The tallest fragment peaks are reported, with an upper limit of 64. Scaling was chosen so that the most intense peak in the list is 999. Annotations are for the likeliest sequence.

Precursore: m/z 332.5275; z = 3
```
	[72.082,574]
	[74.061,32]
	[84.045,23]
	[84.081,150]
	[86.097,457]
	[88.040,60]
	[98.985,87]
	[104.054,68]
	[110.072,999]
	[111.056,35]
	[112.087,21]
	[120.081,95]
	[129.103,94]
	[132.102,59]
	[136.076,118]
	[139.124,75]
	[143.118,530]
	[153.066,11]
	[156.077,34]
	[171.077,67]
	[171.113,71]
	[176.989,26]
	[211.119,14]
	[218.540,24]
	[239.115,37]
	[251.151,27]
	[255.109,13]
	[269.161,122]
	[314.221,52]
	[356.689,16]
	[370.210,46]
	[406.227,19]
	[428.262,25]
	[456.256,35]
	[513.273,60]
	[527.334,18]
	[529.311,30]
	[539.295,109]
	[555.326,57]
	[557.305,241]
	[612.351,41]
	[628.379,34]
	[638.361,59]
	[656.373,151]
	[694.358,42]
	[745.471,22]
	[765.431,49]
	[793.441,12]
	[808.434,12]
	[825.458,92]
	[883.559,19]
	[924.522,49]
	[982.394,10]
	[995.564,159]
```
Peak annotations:
immonium H 110.07
immonium V 72.08
a2 143.12
immonium L/I 86.10
precursor 995.56
y2 269.16
y7 825.46
b2 171.11
immonium D 88.04
b5 513.27
y1 132.10
y8 924.52
y3 370.21
internal TH 239.12
internal DRAI 456.26
immonium T 74.06
y2-H2O 251.15
immonium R-NH3 112.09
internal TH-CO 211.12
y7-NH3 808.43
Call: AVDRAITHL [70%]; or AVERAVTHL [25%]
The fragments do not clearly separate these candidates.
Precursor neutral mass: 994.561 Da

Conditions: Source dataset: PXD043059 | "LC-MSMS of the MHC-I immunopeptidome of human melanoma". Source organism: Homo sapiens. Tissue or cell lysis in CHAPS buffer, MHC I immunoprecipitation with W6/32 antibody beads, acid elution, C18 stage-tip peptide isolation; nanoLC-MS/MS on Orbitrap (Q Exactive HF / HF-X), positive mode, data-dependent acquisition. Recorded for this sample: extract: MHC class I immunoprecipitated peptides. Was there a digestion step? No, the peptides were measured without protease treatment.